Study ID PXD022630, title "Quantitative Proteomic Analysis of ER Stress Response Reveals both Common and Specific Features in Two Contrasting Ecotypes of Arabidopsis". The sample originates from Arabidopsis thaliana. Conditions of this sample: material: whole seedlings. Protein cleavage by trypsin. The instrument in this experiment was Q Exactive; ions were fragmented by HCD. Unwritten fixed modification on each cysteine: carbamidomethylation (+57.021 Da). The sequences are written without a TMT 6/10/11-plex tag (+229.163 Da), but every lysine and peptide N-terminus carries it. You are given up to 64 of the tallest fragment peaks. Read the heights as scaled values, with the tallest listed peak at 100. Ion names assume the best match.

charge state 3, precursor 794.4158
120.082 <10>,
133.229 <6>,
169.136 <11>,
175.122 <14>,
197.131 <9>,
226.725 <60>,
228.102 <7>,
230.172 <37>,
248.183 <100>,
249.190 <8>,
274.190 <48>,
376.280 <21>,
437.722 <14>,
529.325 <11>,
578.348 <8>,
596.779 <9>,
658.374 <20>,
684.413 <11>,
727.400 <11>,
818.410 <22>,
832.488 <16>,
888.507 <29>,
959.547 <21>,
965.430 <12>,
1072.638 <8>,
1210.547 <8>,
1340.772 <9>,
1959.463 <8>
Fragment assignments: 175.122 [y1], 274.190 [y2], 684.413 [y6], 888.507 [y8], 959.547 [y9], 1072.638 [y10], 529.325 [b3], 658.374 [b4], 818.410 [b5], 965.430 [b6], 1210.547 [b9], 120.082 [F immonium], 230.172 [cleaved tag]
Proposed sequence: GLEECM[Oxidation]STGVLAGFPVVDVR - 99%
Mods: oxidation on M6; Share of listed intensity explained: 46%; Cleavages seen: 11 of 19; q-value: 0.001; Precursor neutral mass: 2380.226 Da; Residues whose order the peaks leave open: G1-E3, S7-G9, G13-F14, P15-D18